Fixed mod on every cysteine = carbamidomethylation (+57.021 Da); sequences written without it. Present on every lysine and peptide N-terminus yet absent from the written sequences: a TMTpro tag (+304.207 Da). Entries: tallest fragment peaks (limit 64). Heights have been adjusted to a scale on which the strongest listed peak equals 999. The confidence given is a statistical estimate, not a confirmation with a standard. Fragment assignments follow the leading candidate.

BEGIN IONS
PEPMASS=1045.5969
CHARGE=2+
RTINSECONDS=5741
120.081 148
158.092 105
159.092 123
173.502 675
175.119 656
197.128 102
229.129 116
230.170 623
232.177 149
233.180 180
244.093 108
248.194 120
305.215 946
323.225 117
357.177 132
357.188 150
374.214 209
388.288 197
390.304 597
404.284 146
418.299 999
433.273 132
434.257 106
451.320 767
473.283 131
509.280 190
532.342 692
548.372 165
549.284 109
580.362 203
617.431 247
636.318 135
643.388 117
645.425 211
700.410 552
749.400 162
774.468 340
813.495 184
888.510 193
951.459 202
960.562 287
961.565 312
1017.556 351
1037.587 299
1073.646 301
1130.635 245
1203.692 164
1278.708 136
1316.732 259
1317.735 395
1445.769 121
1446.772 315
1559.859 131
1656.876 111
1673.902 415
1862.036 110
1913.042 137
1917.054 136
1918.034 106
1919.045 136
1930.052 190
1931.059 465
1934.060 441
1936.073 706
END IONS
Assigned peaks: 175.119 is y1, 374.214 is y4, 473.283 is y5, 643.388 is y7, 700.410 is y8, 813.495 is y9, 960.562 is y10, 1073.646 is y11, 1316.732 is y13, 1445.769 is y14, 418.299 is b1, 532.342 is b2, 645.425 is b3, 774.468 is b4, 888.510 is b5, 1017.556 is b6, 1130.635 is b7, 158.092 is y1-NH3, 229.129 is y2-NH3, 357.188 is y4-NH3, 390.304 is a1, 617.431 is a3, 244.093 is int EN, 357.177 is int NLE, 120.081 is F immonium, 305.215 is tag ion, 961.565 is y10 isotope, 1317.735 is y13 isotope
First choice: LNLENEIFIGGLVGAAR, probability 99%
Chemical formula: C88[13C]7H157N23[15N]2O27
Error: -3.1 ppm
Share of listed intensity explained: 51%
Bond coverage: 13 of 16
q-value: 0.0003
Protein match: Contactin-associated protein 1 (Cntnap1, P97846)
Position in protein: 296-312
Organism: Rattus norvegicus
Neutral mass: 2089.179 Da

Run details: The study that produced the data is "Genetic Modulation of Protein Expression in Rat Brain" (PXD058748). Material from Rattus norvegicus was analysed. Conditions of this sample: material: whole brain. The enzyme used for digestion was trypsin. Measured on Orbitrap Fusion (HCD).